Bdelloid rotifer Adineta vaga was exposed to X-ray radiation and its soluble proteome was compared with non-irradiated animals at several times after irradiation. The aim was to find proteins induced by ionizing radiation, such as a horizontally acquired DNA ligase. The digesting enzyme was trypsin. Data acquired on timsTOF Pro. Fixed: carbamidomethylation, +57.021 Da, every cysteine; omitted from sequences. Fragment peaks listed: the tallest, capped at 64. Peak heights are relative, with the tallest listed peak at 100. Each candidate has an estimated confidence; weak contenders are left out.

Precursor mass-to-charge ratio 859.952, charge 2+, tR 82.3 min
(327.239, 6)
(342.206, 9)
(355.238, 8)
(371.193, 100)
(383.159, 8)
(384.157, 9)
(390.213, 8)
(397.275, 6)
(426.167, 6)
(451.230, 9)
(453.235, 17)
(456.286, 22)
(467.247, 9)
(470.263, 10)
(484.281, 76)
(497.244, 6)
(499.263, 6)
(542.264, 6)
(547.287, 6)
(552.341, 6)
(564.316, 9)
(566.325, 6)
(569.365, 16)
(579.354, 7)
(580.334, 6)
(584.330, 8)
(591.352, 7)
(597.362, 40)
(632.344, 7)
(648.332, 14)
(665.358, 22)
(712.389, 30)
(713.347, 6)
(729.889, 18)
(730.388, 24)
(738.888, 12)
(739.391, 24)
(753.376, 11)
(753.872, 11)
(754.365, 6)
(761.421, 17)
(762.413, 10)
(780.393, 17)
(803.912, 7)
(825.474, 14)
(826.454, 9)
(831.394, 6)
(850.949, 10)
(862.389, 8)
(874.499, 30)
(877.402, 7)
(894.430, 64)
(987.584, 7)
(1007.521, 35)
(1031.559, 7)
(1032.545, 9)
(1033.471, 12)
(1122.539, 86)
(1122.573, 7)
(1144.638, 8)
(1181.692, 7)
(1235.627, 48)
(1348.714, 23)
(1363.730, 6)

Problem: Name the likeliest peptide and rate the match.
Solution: LEQLIDINDTLFER (0.99)

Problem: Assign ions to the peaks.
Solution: 342.206 is int(LID), 371.193 is b3, 451.230 is y3, 456.286 is a4, 467.247 is b4-NH3, 470.263 is int(QLID), 484.281 is b4, 547.287 is y4-NH3, 564.316 is y4, 569.365 is a5, 579.354 is b5-H2O, 580.334 is b5-NH3, 597.362 is b5, 648.332 is y5-NH3, 665.358 is y5, 712.389 is b6, 729.889 is y12-H2O++, 730.388 is y12-H2O++ iso1, 738.888 is y12++, 780.393 is y6, 825.474 is b7, 850.949 is precursor-H2O++, 877.402 is y7-NH3, 894.430 is y7, 1007.521 is y8, 1122.539 is y9, 1235.627 is y10, 1348.714 is y11

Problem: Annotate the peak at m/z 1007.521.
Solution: You are looking at y8 at m/z 1007.521, which corresponds to the last 8 residues (INDTLFER), charge 1+.

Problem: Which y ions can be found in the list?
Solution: y3, y4, y5, y6, y7, y8, y9, y10, y11 and y12.

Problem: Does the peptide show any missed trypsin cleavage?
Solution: None.

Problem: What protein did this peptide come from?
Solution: Exosome complex component 10 homolog (IZO911_LOCUS23639, A0A819MZS6, Adineta steineri), residues 87 to 100; the same sequence is also encoded elsewhere (other genes: 5).